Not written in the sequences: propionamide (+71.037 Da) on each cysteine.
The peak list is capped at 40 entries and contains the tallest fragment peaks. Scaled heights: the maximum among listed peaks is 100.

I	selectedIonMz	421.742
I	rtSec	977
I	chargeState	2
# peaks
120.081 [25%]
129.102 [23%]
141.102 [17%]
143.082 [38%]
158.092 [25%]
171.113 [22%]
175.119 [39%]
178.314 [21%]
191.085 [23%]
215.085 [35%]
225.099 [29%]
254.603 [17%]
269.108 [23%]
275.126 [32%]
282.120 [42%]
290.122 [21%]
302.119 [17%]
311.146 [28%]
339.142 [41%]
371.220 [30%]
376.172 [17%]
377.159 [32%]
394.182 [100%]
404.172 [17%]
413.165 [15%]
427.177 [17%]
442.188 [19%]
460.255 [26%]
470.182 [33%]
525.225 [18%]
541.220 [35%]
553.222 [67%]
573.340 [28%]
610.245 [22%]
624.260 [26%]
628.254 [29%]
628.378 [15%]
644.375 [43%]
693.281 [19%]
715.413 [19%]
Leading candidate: TPALGQQK (85%) or anything else (15%)
Calculated mass: 841.4658 Da; Backbone bonds with an ion: 4 of 7; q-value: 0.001; Peptide ends: one end was not made by the enzyme
Explained peaks:
ion	m/z
y4+	460.255
y5+	573.340
y6+	644.375
y7++	371.220
y1-H2O+	129.102
a2+	171.113

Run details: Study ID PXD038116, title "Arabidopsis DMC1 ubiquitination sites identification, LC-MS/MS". The study asks how the meiotic recombinase DMC1 of Arabidopsis is ubiquitinated and degraded. Recombinant DMC1 expressed in and purified from E. coli was ubiquitinated in vitro and analysed by LC-MS/MS to map ubiquitinated lysines. Recorded for this sample: organism: Arabidopsis thaliana; material: recombinant DMC1 protein purified from Escherichia coli; treatment: in vitro ubiquitination assay. Proteins were digested with trypsin. Data were collected on Orbitrap Fusion Lumos.